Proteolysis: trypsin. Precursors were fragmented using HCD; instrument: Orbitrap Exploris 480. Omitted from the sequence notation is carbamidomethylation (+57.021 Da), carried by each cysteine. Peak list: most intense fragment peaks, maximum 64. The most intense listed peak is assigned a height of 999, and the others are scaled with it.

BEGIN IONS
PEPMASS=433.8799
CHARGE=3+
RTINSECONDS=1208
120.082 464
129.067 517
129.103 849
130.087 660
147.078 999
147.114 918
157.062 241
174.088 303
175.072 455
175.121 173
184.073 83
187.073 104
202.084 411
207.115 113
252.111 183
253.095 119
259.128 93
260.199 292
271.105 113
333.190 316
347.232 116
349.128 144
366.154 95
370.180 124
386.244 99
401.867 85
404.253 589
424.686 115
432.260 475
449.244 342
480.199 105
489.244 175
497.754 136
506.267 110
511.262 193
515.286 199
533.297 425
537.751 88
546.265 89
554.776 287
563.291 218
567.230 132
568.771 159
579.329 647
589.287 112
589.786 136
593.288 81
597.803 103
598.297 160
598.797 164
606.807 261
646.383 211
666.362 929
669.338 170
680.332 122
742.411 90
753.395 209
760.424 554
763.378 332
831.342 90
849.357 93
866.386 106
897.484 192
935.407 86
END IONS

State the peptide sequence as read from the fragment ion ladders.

The uncharged mass of the precursor at m/z 433.8799 (3+) is 1298.618 Da.

y series | from C-terminus | start H2O + H+ (19.018):
y1 147.114: +128.096 = K
y2 260.199: +113.085 = L/I
y3 347.232: +87.033 = S
y4 404.253: +57.021 = G
y5 533.297: +129.044 = E
y6 646.383: +113.086 = L/I
y7 760.424: +114.041 = N
y8 897.484: +137.060 = H
From the end of the y ladder to the whole peptide (MH+): 402.14 = an open gap

Reading, N- to C-terminus: <gap 402.14>HNLEGSLK (unresolved stretches are given as masses). Each L may be isoleucine.

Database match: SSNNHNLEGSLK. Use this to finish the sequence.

SSNN accounts for the 402.14 gap (calc. 402.150).
Whole peptide: calculated 1298.621 Da, measured 1298.618.

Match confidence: 99%
Annotated peaks: y1-H2O+ = 129.103 | y1-NH3+ = 130.087 | a2+ = 147.078 | y1+ = 147.114 | b2-H2O+ = 157.062 | internal SN-CO = 174.088 | b2+ = 175.072 | internal SN-H2O = 184.073 | internal EG = 187.073 | internal SN = 202.084 | internal NH = 252.111 | y2+ = 260.199 | b3-H2O+ = 271.105 | y3+ = 347.232 | internal NNH = 366.154 | y4-H2O+ = 386.244 | y4+ = 404.253 | y8++ = 449.244 | internal NNHN = 480.199 | y9-NH3++ = 497.754 | y9++ = 506.267 | y5-H2O+ = 515.286 | y5+ = 533.297 | y10-NH3++ = 554.776 | y10++ = 563.291 | y11-H2O++ = 597.803 | y11-NH3++ = 598.297 | y11-NH3++ iso1 = 598.797 | y11++ = 606.807 | y6+ = 646.383 | y7-H2O+ = 742.411 | y7+ = 760.424 | y8+ = 897.484 | b9-H2O+ = 935.407